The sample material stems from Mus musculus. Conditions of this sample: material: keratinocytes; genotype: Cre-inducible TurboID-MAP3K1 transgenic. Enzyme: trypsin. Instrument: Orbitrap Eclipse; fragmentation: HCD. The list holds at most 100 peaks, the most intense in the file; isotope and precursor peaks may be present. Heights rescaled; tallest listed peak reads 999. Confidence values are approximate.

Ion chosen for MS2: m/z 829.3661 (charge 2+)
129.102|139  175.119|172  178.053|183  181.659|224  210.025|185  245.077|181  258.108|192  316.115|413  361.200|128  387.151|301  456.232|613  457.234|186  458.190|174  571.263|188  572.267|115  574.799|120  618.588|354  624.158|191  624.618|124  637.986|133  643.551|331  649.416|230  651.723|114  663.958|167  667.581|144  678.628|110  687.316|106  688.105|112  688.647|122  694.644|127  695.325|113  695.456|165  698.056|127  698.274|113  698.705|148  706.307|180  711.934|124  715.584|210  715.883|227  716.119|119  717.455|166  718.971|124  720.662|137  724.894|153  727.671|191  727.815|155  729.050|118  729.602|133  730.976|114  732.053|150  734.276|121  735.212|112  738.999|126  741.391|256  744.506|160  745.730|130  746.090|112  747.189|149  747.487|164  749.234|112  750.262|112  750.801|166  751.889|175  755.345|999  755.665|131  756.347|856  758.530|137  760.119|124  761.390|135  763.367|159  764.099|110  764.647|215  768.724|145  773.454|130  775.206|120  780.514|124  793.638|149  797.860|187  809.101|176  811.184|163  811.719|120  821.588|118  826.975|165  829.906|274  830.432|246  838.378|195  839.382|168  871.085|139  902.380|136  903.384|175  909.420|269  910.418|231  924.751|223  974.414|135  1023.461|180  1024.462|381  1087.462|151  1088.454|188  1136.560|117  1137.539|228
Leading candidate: AADEALNAM(+15.99)PSN(+0.98)GSHR
Match probability: 98%
Could also be: none
PTMs: oxidation on M9 and deamidation on N12
Formula: C65H104N22O27S
Calculated mass: 1656.7162 Da
Error: +0.9 ppm
Share of listed intensity explained: 28%
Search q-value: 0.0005
Species: Mus musculus
Annotated peaks: 755.345 (y7); 756.347 (y7 isotope); 456.232 (y4); 387.151 (b4); 909.420 (y9-CH4SO); 910.418 (y9-CH4SO isotope); 838.378 (y8-CH4SO); 258.108 (b3); 571.263 (b6); 457.234 (y4 isotope); 1023.461 (y10-CH4SO); 903.384 (b9); 458.190 (b5); 175.119 (y1); 839.382 (y8-CH4SO isotope); 1087.462 (b11); 902.380 (y8); 572.267 (b6 isotope)